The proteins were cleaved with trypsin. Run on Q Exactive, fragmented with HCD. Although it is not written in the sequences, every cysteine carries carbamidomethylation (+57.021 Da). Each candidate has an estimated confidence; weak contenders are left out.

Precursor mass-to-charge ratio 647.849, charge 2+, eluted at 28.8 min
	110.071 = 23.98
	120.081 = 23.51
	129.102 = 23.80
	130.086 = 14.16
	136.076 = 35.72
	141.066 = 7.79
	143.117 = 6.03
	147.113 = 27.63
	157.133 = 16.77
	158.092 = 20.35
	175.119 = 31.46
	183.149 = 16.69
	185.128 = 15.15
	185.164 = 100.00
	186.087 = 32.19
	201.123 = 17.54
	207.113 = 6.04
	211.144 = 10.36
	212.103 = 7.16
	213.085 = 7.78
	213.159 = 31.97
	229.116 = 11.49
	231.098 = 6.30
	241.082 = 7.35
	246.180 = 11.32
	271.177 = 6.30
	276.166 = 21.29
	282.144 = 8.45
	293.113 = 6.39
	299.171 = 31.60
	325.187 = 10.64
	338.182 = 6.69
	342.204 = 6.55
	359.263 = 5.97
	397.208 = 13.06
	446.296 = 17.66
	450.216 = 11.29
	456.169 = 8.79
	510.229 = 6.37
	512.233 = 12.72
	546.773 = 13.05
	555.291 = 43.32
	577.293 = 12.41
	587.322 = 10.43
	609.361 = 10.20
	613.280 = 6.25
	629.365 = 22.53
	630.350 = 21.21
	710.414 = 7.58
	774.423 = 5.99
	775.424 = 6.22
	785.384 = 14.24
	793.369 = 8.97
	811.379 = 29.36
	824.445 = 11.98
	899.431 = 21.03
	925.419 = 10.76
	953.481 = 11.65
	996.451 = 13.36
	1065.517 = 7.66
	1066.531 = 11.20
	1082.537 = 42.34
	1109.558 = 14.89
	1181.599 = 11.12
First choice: IVEENTYSIVK 0.99
Modified residues: none; Formula: C58H95N13O20; Explained intensity: 36%; Residues the ladder does not order: none
Matched peaks: y1 +K (147.113), y2 +V (246.180), y3 +I (359.263), y4 +S (446.296), y5 +Y (609.361), y6 +T (710.414), y7 +N (824.445), y8 +E (953.481), y9 +E (1082.537), y10 +V (1181.599), b2 +IV (213.159), b3 +E (342.204), y1-H2O (129.102), y1-NH3 (130.086), y9-NH3 (1065.517), a2 (185.164), imm Y (136.076)